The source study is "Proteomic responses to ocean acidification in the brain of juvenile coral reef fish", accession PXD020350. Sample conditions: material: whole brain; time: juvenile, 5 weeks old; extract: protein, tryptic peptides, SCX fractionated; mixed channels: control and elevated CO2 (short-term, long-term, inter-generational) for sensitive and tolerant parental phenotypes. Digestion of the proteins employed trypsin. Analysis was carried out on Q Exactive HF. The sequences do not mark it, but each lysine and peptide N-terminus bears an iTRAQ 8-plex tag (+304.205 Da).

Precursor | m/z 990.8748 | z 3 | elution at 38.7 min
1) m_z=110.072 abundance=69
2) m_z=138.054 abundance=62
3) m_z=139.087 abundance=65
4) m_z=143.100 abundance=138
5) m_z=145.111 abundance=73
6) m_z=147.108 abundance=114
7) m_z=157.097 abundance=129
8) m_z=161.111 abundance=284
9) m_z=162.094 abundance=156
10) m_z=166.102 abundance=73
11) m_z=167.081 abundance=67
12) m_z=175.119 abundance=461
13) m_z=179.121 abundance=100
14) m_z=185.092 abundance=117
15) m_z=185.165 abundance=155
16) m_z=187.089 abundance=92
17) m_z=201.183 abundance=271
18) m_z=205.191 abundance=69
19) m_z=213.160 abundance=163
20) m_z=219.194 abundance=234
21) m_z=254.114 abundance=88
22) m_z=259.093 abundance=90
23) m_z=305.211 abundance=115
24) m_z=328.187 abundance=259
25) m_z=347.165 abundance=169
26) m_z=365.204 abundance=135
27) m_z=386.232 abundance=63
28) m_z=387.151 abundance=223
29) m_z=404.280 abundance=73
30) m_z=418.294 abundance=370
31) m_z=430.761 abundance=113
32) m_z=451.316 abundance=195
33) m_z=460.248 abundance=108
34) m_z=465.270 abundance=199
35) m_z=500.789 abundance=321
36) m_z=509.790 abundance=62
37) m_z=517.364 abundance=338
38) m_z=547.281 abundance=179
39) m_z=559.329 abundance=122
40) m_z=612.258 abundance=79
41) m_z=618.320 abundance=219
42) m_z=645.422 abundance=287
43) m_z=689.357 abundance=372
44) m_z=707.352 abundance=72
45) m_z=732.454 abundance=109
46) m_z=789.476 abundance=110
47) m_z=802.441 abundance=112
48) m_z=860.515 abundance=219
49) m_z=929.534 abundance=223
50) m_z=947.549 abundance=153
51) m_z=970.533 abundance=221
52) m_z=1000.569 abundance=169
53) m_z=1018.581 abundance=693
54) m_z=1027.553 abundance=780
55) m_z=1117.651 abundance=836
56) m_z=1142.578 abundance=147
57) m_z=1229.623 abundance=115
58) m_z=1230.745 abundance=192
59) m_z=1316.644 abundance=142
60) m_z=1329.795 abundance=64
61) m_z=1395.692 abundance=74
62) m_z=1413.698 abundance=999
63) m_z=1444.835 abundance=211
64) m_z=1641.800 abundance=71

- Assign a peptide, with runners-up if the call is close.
  LVQSGASAVIVDLPSSDGPALAASLGDR
Match probability: 99%
Next best: -

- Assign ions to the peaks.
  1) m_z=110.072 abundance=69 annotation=?
2) m_z=138.054 abundance=62 annotation=?
3) m_z=139.087 abundance=65 annotation=?
4) m_z=143.100 abundance=138 annotation=?
5) m_z=145.111 abundance=73 annotation=?
6) m_z=147.108 abundance=114 annotation=?
7) m_z=157.097 abundance=129 annotation=internal PS-CO
8) m_z=161.111 abundance=284 annotation=?
9) m_z=162.094 abundance=156 annotation=?
10) m_z=166.102 abundance=73 annotation=?
11) m_z=167.081 abundance=67 annotation=internal PS-H2O
12) m_z=175.119 abundance=461 annotation=y1+
13) m_z=179.121 abundance=100 annotation=?
14) m_z=185.092 abundance=117 annotation=internal PS
15) m_z=185.165 abundance=155 annotation=internal VI-CO
16) m_z=187.089 abundance=92 annotation=?
17) m_z=201.183 abundance=271 annotation=?
18) m_z=205.191 abundance=69 annotation=?
19) m_z=213.160 abundance=163 annotation=internal VI
20) m_z=219.194 abundance=234 annotation=?
21) m_z=254.114 abundance=88 annotation=?
22) m_z=259.093 abundance=90 annotation=?
23) m_z=305.211 abundance=115 annotation=cleaved tag
24) m_z=328.187 abundance=259 annotation=internal IVD
25) m_z=347.165 abundance=169 annotation=y3+
26) m_z=365.204 abundance=135 annotation=?
27) m_z=386.232 abundance=63 annotation=?
28) m_z=387.151 abundance=223 annotation=internal PSSD
29) m_z=404.280 abundance=73 annotation=?
30) m_z=418.294 abundance=370 annotation=b1+
31) m_z=430.761 abundance=113 annotation=?
32) m_z=451.316 abundance=195 annotation=?
33) m_z=460.248 abundance=108 annotation=y4+
34) m_z=465.270 abundance=199 annotation=?
35) m_z=500.789 abundance=321 annotation=?
36) m_z=509.790 abundance=62 annotation=?
37) m_z=517.364 abundance=338 annotation=b2+
38) m_z=547.281 abundance=179 annotation=y5+
39) m_z=559.329 abundance=122 annotation=?
40) m_z=612.258 abundance=79 annotation=?
41) m_z=618.320 abundance=219 annotation=y6+
42) m_z=645.422 abundance=287 annotation=b3+
43) m_z=689.357 abundance=372 annotation=y7+
44) m_z=707.352 abundance=72 annotation=y15++
45) m_z=732.454 abundance=109 annotation=b4+
46) m_z=789.476 abundance=110 annotation=b5+
47) m_z=802.441 abundance=112 annotation=y8+
48) m_z=860.515 abundance=219 annotation=b6+
49) m_z=929.534 abundance=223 annotation=b7-H2O+
50) m_z=947.549 abundance=153 annotation=b7+
51) m_z=970.533 abundance=221 annotation=y10+
52) m_z=1000.569 abundance=169 annotation=b8-H2O+
53) m_z=1018.581 abundance=693 annotation=b8+
54) m_z=1027.553 abundance=780 annotation=y11+
55) m_z=1117.651 abundance=836 annotation=b9+
56) m_z=1142.578 abundance=147 annotation=y12+
57) m_z=1229.623 abundance=115 annotation=y13+
58) m_z=1230.745 abundance=192 annotation=b10+
59) m_z=1316.644 abundance=142 annotation=y14+
60) m_z=1329.795 abundance=64 annotation=b11+
61) m_z=1395.692 abundance=74 annotation=y15-H2O+
62) m_z=1413.698 abundance=999 annotation=y15+
63) m_z=1444.835 abundance=211 annotation=b12+
64) m_z=1641.800 abundance=71 annotation=y17+

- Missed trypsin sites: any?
  None present.

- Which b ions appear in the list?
  b1, b2, b3, b4, b5, b6, b7, b8, b9, b10, b11 and b12.

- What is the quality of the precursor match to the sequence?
  Using the theoretical m/z of 990.8732, one obtains an error of +1.7 ppm.

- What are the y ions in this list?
  y1, y3, y4, y5, y6, y7, y8, y10, y11, y12, y13, y14, y15 and y17.